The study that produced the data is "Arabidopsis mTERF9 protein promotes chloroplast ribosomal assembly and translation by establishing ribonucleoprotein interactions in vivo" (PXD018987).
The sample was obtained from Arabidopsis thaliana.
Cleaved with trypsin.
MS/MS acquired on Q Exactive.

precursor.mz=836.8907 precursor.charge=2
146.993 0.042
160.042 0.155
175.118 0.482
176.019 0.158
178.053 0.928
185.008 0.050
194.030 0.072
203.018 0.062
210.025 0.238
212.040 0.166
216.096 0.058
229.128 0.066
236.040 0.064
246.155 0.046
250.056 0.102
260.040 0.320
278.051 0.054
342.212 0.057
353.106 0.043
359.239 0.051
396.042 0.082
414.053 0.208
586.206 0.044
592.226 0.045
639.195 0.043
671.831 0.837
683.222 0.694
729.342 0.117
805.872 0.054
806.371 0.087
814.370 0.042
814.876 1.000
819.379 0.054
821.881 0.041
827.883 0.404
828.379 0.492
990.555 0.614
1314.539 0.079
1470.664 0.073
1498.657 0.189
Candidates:
1. TNDSAGDGTTTASILAR plus a sodium ion in place of a proton (+21.982 Da), site not determined (toss-up)
Ion assignments: y1 = 175.118, b2 = 216.096, y2-NH3 = 229.128, y2 = 246.155, y3-NH3 = 342.212, b3 = 353.106, y3 = 359.239, b7 = 683.222, y15++ = 729.342, precursor-H2O++ = 827.883, precursor-NH3++ = 828.379, y10 = 990.555, b14 = 1314.539, a16 = 1470.664, b16 = 1498.657